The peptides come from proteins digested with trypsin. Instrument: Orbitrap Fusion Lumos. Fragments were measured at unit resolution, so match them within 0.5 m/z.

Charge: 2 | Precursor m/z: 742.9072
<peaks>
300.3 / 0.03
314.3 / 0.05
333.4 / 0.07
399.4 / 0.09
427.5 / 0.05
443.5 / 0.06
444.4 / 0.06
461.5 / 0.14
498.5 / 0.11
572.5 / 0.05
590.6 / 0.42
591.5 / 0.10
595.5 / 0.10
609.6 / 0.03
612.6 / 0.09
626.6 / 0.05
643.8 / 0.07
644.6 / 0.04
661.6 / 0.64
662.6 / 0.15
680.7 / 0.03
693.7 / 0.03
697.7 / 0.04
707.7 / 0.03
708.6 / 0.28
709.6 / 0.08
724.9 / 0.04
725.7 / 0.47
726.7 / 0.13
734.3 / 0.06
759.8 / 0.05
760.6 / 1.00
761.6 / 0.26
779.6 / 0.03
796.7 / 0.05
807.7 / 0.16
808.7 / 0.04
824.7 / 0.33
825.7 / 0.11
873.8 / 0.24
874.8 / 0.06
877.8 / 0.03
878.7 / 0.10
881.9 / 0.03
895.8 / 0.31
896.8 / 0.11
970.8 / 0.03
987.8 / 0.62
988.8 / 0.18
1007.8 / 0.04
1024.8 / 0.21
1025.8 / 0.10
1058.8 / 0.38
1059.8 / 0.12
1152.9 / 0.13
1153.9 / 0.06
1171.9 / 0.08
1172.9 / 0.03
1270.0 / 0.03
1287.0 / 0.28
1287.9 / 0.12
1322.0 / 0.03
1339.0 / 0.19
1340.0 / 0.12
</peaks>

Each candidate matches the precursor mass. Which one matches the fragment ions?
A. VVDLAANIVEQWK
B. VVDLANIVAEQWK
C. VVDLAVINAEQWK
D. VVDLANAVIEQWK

B, i.e. VVDLANIVAEQWK. Per candidate, the matched b and y ions number 17 for A, 22 for B, 19 for C and 18 for D.

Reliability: 0.99
Peaks accounted for:
- 314.3: b3
- 333.4: y2
- 399.4: a4
- 427.5: b4
- 443.5: y3-H2O
- 444.4: y3-NH3
- 461.5: y3
- 498.5: b5
- 572.5: y4-H2O
- 590.6: y4
- 591.5: y4 isotope
- 595.5: b6-NH3
- 612.6: b6
- 661.6: y5
- 662.6: y5 isotope
- 693.7: y12^2
- 697.7: a7
- 707.7: b7-H2O
- 708.6: b7-NH3
- 709.6: b7-NH3 isotope
- 725.7: b7
- 726.7: b7 isotope
- 734.3: p-H2O^2
- 760.6: y6
- 761.6: y6 isotope
- 796.7: a8
- 807.7: b8-NH3
- 808.7: b8-NH3 isotope
- 824.7: b8
- 825.7: b8 isotope
- 873.8: y7
- 874.8: y7 isotope
- 877.8: b9-H2O
- 878.7: b9-NH3
- 895.8: b9
- 896.8: b9 isotope
- 970.8: y8-NH3
- 987.8: y8
- 988.8: y8 isotope
- 1007.8: b10-NH3
- 1024.8: b10
- 1025.8: b10 isotope
- 1058.8: y9
- 1059.8: y9 isotope
- 1152.9: b11
- 1171.9: y10
- 1172.9: y10 isotope
- 1287.0: y11
- 1287.9: y11 isotope
- 1322.0: b12-NH3
- 1339.0: b12
- 1340.0: b12 isotope